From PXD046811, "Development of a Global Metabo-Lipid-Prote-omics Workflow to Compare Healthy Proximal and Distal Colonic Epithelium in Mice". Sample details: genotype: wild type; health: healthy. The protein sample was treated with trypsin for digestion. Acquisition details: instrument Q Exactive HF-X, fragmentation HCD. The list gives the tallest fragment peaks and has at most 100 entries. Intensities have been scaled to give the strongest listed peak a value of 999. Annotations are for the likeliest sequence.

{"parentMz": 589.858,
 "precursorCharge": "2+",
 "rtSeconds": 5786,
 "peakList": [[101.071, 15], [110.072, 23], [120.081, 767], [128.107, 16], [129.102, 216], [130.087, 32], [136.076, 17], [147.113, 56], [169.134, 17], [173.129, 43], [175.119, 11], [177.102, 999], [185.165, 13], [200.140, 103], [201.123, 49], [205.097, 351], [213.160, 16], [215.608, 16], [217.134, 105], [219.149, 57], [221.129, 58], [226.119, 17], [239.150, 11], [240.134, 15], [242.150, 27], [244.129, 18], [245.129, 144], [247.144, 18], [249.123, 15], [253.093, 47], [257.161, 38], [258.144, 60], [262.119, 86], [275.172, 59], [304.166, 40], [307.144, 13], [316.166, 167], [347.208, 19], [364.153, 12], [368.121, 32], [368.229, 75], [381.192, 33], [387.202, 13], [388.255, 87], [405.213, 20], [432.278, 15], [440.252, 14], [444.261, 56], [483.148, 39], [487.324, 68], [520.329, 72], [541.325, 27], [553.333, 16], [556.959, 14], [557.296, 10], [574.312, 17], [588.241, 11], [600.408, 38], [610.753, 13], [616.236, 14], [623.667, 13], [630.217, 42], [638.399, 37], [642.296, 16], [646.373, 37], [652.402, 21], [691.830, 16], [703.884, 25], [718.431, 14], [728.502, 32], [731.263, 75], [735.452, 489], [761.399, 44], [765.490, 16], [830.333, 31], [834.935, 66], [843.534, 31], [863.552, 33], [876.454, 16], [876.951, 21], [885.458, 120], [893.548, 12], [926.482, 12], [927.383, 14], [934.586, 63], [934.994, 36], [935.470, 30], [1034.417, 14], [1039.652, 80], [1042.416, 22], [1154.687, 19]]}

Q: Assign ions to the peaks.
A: 175.119 -> y1 | 638.399 -> y6 | 735.452 -> y7 | 368.229 -> y7++ | 863.552 -> y8 | 432.278 -> y8++ | 934.586 -> y9 | 541.325 -> y10++ | 245.129 -> b2 | 316.166 -> b3 | 444.261 -> b4 | 718.431 -> y7-NH3 | 217.134 -> a2 | 347.208 -> internal FAK | 120.081 -> immonium F

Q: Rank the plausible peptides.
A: PFAKPPVGPLR 99%

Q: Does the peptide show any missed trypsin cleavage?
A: None.

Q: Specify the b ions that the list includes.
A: b2, b3 and b4.